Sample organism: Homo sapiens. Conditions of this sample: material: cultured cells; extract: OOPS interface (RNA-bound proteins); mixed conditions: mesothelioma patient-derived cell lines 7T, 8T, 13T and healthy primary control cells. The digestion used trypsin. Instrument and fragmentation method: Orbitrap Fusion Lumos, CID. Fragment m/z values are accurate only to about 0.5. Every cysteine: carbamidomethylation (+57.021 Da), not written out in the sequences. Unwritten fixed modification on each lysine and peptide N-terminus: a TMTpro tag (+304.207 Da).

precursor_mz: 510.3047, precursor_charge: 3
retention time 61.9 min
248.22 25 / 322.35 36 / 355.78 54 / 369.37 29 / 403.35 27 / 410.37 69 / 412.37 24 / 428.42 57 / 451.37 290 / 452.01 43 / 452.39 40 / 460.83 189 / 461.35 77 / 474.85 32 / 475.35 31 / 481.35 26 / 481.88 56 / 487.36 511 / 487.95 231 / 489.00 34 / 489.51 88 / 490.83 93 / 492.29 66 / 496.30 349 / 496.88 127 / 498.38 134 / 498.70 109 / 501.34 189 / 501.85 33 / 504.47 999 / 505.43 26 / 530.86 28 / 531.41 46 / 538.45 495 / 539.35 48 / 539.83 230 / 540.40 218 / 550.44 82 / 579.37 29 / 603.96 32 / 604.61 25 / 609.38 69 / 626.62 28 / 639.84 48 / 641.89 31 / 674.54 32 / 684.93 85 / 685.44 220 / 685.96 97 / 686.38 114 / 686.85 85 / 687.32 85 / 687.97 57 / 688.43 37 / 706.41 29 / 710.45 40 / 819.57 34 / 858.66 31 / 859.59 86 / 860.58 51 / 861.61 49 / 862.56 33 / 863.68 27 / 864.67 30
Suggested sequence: QLCLTASK (very high, 99%)
Modified residues: only the fixed ones
Elemental formula: C54[13C]14H119N13[15N]4O19S
Protein: Pre-mRNA-splicing factor CWC22 homolog (CWC22, Q9HCG8)
Protein positions: 251-258
Matched peaks: y1 (451.37); y2 (538.45); y3 (609.38); y4 (710.45); y4++ (355.78); y5++ (412.37); y6++ (492.29); b3 (706.41); b4 (819.57); b5++ (460.83); b6++ (496.30); b6-H2O++ (487.36); b7++ or y7-H2O++ (539.83); p-H2O+++ (504.47); y2 iso1 (539.35)